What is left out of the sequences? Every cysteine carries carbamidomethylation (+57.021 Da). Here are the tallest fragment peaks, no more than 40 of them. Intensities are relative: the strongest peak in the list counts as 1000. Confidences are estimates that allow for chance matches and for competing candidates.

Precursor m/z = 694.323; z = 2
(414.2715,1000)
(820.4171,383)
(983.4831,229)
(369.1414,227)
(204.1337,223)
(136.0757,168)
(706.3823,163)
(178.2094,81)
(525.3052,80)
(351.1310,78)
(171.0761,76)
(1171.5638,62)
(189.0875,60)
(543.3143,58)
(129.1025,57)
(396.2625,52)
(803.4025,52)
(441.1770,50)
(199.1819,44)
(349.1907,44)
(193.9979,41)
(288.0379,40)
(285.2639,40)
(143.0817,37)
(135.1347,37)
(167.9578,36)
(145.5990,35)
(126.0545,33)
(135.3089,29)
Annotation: 204.1337 (y2 +GK), 414.2715 (y4 +PL), 543.3143 (y5 +E), 706.3823 (y6 +Y), 820.4171 (y7 +N), 983.4831 (y8 +Y), 1171.5638 (y10 +ST), 129.1025 (y1-H2O), 396.2625 (y4-H2O), 525.3052 (y5-H2O), 189.0875 (a2), 441.1770 (int YNY), 136.0757 (Imm-Y)
ID: ESSTYNYEPLGK
Probability correct: 99%
Formula: C61H90N14O23 | Calculated mass: 1386.6303 Da | Matched intensity: 74% | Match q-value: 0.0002 | Source protein: Transcription factor stalky-like (LOC113495081, A0A7E5VME2) | Protein positions: 337-348 | Organism: Trichoplusia ni | Residues the ladder does not order: E1-S2, S3-T4, P9-L10, G11-K12

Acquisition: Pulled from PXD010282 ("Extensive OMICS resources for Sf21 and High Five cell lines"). The study's record names Spodoptera frugiperda and Trichoplusia ni. Experimental condition: strain: High Five; material: cells; extract: tryptic peptides, high pH reversed-phase prefractionated; method: MaxQuant Andromeda peak list, HCD FTMS. Digestion protease: trypsin. Peaks come from MaxQuant's processed lists, in which most multiply charged fragments are given as 1+.